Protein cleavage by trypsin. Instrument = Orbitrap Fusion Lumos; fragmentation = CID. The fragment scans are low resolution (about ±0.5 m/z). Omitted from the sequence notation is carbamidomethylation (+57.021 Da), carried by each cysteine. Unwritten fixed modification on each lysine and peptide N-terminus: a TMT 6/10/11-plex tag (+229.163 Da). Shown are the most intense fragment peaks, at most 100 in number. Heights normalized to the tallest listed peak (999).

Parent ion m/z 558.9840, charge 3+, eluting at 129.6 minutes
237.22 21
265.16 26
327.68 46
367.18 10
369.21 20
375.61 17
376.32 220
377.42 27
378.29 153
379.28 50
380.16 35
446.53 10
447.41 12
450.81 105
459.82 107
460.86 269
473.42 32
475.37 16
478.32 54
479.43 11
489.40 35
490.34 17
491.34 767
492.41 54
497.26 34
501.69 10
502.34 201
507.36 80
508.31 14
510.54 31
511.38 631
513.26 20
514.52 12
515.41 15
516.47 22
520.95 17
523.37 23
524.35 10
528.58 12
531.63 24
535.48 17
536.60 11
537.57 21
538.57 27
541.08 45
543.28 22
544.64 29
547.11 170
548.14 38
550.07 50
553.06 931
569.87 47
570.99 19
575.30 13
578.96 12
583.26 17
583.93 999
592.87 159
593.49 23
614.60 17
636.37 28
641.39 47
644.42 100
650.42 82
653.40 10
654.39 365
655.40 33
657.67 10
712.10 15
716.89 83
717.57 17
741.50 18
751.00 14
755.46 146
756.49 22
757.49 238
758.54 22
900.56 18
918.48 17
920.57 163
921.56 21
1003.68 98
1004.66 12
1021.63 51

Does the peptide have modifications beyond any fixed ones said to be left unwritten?
No modifications to list.

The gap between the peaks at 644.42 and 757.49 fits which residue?
Peak-to-peak difference 113.07; matches leucine or isoleucine (L/I), residue mass 113.08.

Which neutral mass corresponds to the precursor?
1673.930 Da [(m/z − 1.00728) × 3].

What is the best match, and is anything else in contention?
TLAELYTYDK (0.99)

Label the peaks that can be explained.
376.32,y1
491.34,y2
654.39,y3
327.68,y3++
755.46,y4
378.29,y4++
459.82,y5++
516.47,y6++
644.42,b4
757.49,b5
920.57,b6
460.86,b6++
1021.63,b7
511.38,b7++
592.87,b8++
650.42,b9++
473.42,y2-H2O
636.37,y3-H2O
450.81,y5-H2O++
507.36,y6-H2O++
1003.68,b7-H2O
502.34,b7-H2O++
583.93,b8-H2O++
641.39,b9-H2O++
553.06,parent-H2O+++
377.42,y1 13C
492.41,y2 13C
655.40,y3 13C
756.49,y4 13C
758.54,b5 13C
921.56,b6 13C
1004.66,b7-H2O 13C

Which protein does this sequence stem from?
Vacuolar protein sorting-associated protein 41 homolog (VPS41, P49754), residues 513 to 522.

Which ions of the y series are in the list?
y1, y2, y3, y4, y5 and y6.

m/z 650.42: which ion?
m/z 650.42 is due to b9++, that is, the first 9 residues (TLAELYTYD), charge 2+.

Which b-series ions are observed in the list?
b4, b5, b6, b7, b8 and b9.